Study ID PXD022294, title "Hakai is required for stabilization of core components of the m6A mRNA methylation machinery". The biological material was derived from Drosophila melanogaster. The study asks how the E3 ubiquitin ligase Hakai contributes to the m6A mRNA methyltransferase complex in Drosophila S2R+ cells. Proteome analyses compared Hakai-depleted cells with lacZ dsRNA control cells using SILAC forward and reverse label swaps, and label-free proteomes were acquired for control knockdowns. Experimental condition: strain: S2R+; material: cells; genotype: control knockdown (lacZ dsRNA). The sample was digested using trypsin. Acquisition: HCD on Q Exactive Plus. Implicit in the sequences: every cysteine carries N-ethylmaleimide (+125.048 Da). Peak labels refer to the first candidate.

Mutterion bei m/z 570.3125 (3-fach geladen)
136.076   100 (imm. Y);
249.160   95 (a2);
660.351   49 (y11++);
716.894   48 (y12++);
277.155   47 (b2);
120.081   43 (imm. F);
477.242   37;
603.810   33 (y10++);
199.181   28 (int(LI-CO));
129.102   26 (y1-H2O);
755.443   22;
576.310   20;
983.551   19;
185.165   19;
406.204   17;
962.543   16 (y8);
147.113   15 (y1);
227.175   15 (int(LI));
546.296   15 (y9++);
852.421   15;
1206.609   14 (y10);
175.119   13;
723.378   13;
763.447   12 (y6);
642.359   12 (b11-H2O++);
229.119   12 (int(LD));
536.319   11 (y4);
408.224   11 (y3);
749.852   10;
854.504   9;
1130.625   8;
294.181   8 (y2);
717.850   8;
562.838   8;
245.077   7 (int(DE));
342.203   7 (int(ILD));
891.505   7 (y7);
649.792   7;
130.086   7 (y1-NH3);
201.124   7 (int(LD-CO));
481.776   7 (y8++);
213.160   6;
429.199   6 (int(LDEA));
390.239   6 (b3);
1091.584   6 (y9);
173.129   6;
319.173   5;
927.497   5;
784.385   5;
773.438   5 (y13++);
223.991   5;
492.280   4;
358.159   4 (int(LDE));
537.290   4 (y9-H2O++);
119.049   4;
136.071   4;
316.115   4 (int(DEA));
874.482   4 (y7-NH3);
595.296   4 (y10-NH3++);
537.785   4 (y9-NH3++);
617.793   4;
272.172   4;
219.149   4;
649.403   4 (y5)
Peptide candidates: {"YLILDEAQNIKNFK": "firm"}
Modifications: none | Elemental formula: C79H125N19O23 | Precursor mass error: -2.3 ppm | Intensity explained: 72%